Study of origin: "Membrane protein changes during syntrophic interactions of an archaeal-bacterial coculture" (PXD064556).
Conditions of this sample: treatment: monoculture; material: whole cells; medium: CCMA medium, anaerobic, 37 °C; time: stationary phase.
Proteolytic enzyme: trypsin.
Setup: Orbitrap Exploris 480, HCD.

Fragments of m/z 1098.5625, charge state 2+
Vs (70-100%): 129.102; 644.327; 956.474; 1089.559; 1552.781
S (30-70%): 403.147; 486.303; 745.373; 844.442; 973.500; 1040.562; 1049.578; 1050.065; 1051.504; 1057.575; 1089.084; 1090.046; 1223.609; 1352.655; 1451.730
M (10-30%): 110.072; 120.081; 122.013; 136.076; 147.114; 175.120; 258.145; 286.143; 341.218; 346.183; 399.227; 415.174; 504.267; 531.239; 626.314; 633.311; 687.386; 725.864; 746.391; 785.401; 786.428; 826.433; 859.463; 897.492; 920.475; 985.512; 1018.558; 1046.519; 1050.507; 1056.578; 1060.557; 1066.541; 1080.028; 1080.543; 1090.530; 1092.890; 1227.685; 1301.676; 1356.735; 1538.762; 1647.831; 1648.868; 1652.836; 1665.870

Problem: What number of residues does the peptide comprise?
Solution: 19 residues.

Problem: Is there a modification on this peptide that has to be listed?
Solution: No.

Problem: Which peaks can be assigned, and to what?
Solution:
ion	m/z
y1 +K	147.114
y4 +EVE	504.267
y5 +E	633.311
y6 +L	746.391
y7 +I	859.463
y9 +SN	1060.557
y10 +Y	1223.609
y11 +E	1352.655
y12 +V	1451.730
y13 +T	1552.781
y14 +I	1665.870
y15++ +K	897.492
b4	403.147
b5 +K	531.239
b6 +I	644.327
b7 +T	745.373
b8 +V	844.442
b9 +E	973.500
b13++	725.864
y1-H2O	129.102
y2-H2O	258.145
y14-H2O	1647.831
b6-H2O	626.314
b8-H2O	826.433
b9-NH3	956.474
p-H2O++	1089.559
p-NH3++	1090.046
int(NIL)	341.218
immonium Y	136.076

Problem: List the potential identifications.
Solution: DTGEKITVEYSNILEEVEK
Assignment confidence: good, 90%

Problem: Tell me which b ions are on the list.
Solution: b4, b5, b6, b7, b8, b9 and b13.

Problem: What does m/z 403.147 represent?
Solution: m/z 403.147, ion b4, the first 4 residues (DTGE), charge 1+.

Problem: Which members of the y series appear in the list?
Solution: y1, y4, y5, y6, y7, y9, y10, y11, y12, y13, y14 and y15.